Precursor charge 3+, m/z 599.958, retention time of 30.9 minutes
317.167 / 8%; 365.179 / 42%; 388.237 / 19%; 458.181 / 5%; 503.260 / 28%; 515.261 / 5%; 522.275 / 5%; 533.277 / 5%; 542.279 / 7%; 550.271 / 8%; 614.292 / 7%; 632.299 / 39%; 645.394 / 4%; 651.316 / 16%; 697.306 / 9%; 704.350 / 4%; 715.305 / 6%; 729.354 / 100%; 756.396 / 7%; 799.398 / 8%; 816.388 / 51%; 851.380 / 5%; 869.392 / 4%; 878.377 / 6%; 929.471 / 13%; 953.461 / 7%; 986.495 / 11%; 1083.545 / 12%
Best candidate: EKYFM[Oxidation]PGLSPEDAAAR
Confidence: 99%
Runners-up: none found
Modified residues: oxidation on M5; Chemical formula: C79H120N20O26S; Matched intensity: 87%; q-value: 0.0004; Protein: Photosynthetic NDH subunit of lumenal location 2, chloroplastic (PNSL2, Q9XI73); Residues: 77-92; Species: Arabidopsis thaliana
Ion assignments:
365.179 → y7^2+
388.237 → y4
503.260 → y5
533.277 → y11-H2O^2+
542.279 → y11^2+
550.271 → b4-H2O
614.292 → y6-H2O
632.299 → y6
651.316 → b5-CH4SO
697.306 → b5-H2O
715.305 → b5
729.354 → y7
816.388 → y8
851.380 → b7-H2O
869.392 → b7
929.471 → y9
986.495 → y10
1083.545 → y11

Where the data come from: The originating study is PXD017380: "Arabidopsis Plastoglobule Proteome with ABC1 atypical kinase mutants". Source species: Arabidopsis thaliana. Digest: trypsin. For these measurements the instrument was Q Exactive.